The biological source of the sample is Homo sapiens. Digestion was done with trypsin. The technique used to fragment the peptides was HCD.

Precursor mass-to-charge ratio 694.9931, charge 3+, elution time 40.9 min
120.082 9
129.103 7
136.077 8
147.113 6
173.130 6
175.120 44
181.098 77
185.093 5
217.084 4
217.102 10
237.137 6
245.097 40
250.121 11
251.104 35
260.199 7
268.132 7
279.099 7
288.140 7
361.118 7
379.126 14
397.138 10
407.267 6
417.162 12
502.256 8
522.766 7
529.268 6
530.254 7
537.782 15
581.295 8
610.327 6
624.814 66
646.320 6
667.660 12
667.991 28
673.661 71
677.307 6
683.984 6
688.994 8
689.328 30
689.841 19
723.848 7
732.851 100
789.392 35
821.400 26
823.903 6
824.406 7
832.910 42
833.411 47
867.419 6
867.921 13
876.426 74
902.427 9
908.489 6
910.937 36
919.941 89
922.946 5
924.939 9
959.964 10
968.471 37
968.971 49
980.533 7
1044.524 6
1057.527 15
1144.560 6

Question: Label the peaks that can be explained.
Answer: 175.12 -> y_1, 821.40 -> y_6, 537.78 -> y_8^2, 581.30 -> y_9^2, 624.81 -> y_10^2, 689.33 -> y_11^2, 732.85 -> y_12^2, 789.39 -> y_13^2, 832.91 -> y_14^2, 876.43 -> y_15^2, 919.94 -> y_16^2, 968.47 -> y_17^2, 245.10 -> b_2, 1057.53 -> y_8-17, 529.27 -> y_8-17^2, 1144.56 -> y_9-17, 723.85 -> y_12-18^2, 823.90 -> y_14-18^2, 867.42 -> y_15-18^2, 867.92 -> y_15-17^2, 910.94 -> y_16-18^2, 959.96 -> y_17-17^2, 181.10 -> b_2-64, 268.13 -> b_3-64, 217.10 -> a_2, 673.66 -> prec-64^3, 688.99 -> prec-18^3, 185.09 -> internal PS, 217.08 -> internal SE, 120.08 -> immonium F, 824.41 -> y_14-18^2+i, 833.41 -> y_14^2+i, 968.97 -> y_17^2+i

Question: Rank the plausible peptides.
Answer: M[Oxidation]PSSSLSESSPRPSFWER
Confidence in the match: 99%

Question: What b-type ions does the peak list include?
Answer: b2.

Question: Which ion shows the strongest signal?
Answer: The peak at m/z 732.851 is assigned to y_12^2, which represents the last 12 residues (SESSPRPSFWER), charge 2+.

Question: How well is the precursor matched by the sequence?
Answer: The calculated value is m/z 694.9898, and the resulting error is +4.7 ppm.

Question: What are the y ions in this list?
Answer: y1, y6, y8, y9, y10, y11, y12, y13, y14, y15, y16 and y17.